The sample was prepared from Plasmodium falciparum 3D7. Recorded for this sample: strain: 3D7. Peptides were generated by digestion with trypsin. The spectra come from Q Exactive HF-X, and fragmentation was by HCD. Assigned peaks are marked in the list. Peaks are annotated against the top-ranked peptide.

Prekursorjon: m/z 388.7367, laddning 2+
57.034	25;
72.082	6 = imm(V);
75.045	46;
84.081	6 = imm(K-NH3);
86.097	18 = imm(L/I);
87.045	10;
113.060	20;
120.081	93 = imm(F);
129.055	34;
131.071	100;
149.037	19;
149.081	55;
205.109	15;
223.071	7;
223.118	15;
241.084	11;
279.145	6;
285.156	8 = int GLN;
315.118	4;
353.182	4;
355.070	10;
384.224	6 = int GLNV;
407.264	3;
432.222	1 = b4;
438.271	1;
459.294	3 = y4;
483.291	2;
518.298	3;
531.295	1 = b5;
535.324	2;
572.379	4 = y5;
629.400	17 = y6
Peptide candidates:
- FGLNVVK 0.99
Formula: C37H61N9O9
Theoretical neutral mass: 775.4592 Da
Share of listed intensity explained: 30%
Cleavages seen: 5 of 6
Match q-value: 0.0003
Protein: SAP domain-containing protein, putative (PF3D7_0912500, C0H535)
Residues: 248-254
Taxon: Plasmodium falciparum
Measured neutral mass: 775.459 Da